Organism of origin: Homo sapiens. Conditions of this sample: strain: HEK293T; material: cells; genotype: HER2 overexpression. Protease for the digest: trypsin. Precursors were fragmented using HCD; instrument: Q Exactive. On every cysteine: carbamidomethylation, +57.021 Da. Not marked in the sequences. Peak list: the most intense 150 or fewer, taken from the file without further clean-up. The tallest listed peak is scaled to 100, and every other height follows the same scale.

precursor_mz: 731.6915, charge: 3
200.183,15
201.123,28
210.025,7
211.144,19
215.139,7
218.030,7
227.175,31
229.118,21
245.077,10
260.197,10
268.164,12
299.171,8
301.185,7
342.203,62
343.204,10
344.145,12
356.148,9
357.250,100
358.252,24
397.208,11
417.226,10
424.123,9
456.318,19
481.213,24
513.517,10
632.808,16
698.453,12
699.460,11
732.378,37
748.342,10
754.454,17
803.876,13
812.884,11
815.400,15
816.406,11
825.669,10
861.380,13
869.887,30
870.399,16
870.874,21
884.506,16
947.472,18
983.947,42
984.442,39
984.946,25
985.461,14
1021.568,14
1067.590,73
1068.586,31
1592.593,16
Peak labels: 201.123 = int LD-CO | 211.144 = int PI | 227.175 = b2 | 229.118 = int LD | 245.077 = int DE | 260.197 = y2 | 342.203 = b3 | 343.204 = b3 13C | 344.145 = int DID | 357.250 = y3 | 358.252 = y3 13C | 456.318 = y4 | 632.808 = y11++ | 698.453 = y7 | 699.460 = y7 13C | 861.380 = y15-NH3++ | 869.887 = y15++ | 983.947 = y17++ | 984.442 = y17++ 13C | 984.946 = y17++ 13C2 | 1021.568 = y10
Ranked matches:
- LLDIDETEY[Phospho]HADGGKVPIK [0.98]
Theoretical neutral mass: 2192.0402 Da
Precursor mass error: +5.7 ppm
Intensity explained: 54%
From protein: Receptor tyrosine-protein kinase erbB-2 (ERBB2, P04626)
Residues: 869-887
Taxon: Homo sapiens
Neutral mass: 2192.053 Da